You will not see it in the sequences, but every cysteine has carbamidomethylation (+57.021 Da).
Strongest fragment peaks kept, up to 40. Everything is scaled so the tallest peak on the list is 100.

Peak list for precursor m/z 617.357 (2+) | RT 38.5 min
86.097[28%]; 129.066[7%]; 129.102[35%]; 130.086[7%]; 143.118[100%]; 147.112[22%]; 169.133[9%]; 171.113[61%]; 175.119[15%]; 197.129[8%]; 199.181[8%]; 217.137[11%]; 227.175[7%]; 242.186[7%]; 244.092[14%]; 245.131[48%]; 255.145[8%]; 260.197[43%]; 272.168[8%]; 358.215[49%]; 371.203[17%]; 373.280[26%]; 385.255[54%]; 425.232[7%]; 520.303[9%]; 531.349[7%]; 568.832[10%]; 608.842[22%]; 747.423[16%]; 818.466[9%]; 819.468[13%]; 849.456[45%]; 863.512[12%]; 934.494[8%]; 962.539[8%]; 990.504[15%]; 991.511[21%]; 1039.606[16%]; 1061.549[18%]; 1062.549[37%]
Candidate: RVDLIHDLPR
Probability correct: 0.90
Alternative assignments: none found
Elemental formula: C54H92N18O15 | Calculated monoisotopic mass: 1232.6990 Da | Matched intensity: 26% | Bond coverage: 4 of 9 | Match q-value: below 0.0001 | Protein: Titin (Ttn, A2ASS6) | Location: 19743-19752 | Organism: Mus musculus | Residues the ladder does not order: R1-D3, L4-D7
Fragment ions:
- immonium L/I, 86.097
- y(1), 175.119
- y(2)-NH3, 255.145
- y(2), 272.168
- b(3), 371.203
- y(3), 385.255
- b(7)++, 425.232
- prec-NH3++, 608.842
- b(7), 849.456
- y(7), 863.512
- b(8), 962.539
Probable second peptide in the scan: AVAGDASESALLK (2+), giving y(1) 147.112, b(2) 171.113, y(2) 260.197, y(3) 373.280, y(5) 531.349, y(7) 747.423, y(8) 818.466, y(10) 990.504, y(11) 1061.549

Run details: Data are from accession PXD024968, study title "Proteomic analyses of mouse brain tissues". The sample under study is from Mus musculus. The study examines brain proteome changes in a creatine transporter (Slc6a8) knockout mouse model of creatine transporter deficiency and the effect of intranasal dodecyl creatine ester treatment. Label-free proteomics was done on cortex, hippocampus, cerebellum, brain stem and muscle from wild-type, vehicle-treated knockout and treated knockout mice (8 per group). This run set holds vehicle-treated knockout and wild-type mice. Proteins were digested with trypsin. Peptides were fragmented with HCD and the spectra were recorded on Q Exactive HF.